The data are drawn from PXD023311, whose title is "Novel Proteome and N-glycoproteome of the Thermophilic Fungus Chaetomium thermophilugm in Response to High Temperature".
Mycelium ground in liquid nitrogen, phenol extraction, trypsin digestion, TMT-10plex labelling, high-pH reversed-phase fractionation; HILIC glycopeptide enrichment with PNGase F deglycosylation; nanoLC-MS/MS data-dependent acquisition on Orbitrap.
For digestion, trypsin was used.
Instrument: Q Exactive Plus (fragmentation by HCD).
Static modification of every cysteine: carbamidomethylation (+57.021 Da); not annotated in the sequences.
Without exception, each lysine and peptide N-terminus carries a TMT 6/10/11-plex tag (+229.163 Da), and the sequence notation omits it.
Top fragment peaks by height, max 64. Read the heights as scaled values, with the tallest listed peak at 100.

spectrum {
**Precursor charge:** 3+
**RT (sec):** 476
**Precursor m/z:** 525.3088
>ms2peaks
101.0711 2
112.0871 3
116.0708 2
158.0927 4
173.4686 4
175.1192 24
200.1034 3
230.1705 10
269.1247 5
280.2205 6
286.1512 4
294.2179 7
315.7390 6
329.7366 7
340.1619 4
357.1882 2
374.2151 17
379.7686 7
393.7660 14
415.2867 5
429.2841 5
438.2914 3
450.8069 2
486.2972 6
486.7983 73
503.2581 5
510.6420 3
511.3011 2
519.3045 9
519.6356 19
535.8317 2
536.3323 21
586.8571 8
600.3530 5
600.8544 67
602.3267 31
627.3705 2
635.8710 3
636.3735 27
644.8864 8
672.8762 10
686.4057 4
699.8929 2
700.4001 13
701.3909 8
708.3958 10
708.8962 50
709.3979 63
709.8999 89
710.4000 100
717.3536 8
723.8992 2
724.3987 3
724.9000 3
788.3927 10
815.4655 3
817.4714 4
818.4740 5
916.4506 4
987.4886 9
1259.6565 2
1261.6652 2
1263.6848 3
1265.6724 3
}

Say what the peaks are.
175.1192: y1 +R
374.2151: y3 +AQ
503.2581: y4 +E
602.3267: y5 +V
717.3536: y6 +D
788.3927: y7 +A
916.4506: y8 +Q
987.4886: y9 +A
294.2179: b1²⁺ +K
329.7366: b2²⁺ +A
393.7660: b3²⁺ +Q
429.2841: b4²⁺ +A
486.7983: b5²⁺ +D
536.3323: b6²⁺ +V
600.8544: b7²⁺ +E
636.3735: b8²⁺ +A
700.4001: b9²⁺ +Q
158.0927: y1-NH3
286.1512: y2-NH3
357.1882: y3-NH3
627.3705: b8-H2O²⁺
519.3045: parent-H2O³⁺
519.6356: parent-NH3³⁺
200.1034: int. AQ
101.0711: immonium Q
112.0871: immonium R-NH3
230.1705: whole tag

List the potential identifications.
KAQADVEAQR 99%

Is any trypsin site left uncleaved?
Total missed: 1 (after K1).

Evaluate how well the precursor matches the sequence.
The calculated m/z equals 525.3069; accordingly, the error equals +3.6 ppm.

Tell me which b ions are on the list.
b1, b2, b3, b4, b5, b6, b7, b8 and b9.